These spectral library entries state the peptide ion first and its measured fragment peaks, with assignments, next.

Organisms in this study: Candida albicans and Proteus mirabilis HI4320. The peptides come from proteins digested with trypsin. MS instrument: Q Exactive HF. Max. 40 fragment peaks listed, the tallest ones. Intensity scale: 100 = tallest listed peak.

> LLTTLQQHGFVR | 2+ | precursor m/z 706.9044
120.0811 24 immonium F
129.1028 22
130.0863 17
136.0759 23
147.1125 18
154.0499 15
169.1338 22
175.1197 46 y1
185.0929 23 internal TT-18
187.1439 16 internal LT-28
197.1291 19 internal LT-18
199.1803 100 a2
203.1027 13 internal TT
215.1385 18 internal LT
227.1754 66 b2
242.1502 19 internal LQ
245.1336 10
258.1453 13
274.1870 10 y2
276.1526 10
277.1577 10
298.1779 31
310.2132 11 b3-18
328.2225 13 b3
331.1973 15
386.2046 10
393.2502 15
411.2612 22 b4-18
478.2770 44 y4
615.3387 58 y5
634.3290 10
743.3931 49 y6
806.3787 13
853.4401 14
854.4328 15 y7-17
868.4882 16
871.4549 76 y7
984.5370 49 y8
1085.5804 37 y9
1186.6318 52 y10
Confidence: high